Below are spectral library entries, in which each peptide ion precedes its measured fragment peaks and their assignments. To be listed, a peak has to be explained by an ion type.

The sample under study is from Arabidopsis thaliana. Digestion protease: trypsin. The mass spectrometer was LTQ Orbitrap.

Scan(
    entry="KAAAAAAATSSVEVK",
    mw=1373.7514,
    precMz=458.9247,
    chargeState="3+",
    Mz=np.array([555.32, 129.10, 484.29, 648.36, 749.40, 413.25, 246.18, 561.32, 626.36, 147.11, 342.21, 130.09, 474.29, 214.12, 285.15]),
    intensity=np.array([100, 95, 89, 79, 56, 55, 50, 41, 40, 39, 30, 26, 25, 24, 23]),
    ion=["b7+", "y1-H2O+", "b6+", "y6+", "y7+", "b5+", "y2+", "y5+", "b8+", "y1+", "b4+", "y1-NH3+", "y4+", "int. AAA", "int. AAAA"]
)
Conf.: 0.99

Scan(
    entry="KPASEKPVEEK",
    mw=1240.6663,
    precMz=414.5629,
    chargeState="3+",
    Mz=np.array([129.10, 601.32, 557.29, 301.16, 276.15, 405.19, 258.15, 130.09, 945.48, 326.17]),
    intensity=np.array([100, 80, 73, 30, 24, 23, 23, 23, 22, 19]),
    ion=["y1-H2O+", "y5+", "y10++", "y5++", "y2+", "y3+", "y2-H2O+", "y1-NH3+", "y8+", "int. PVE"]
)
Conf.: 0.99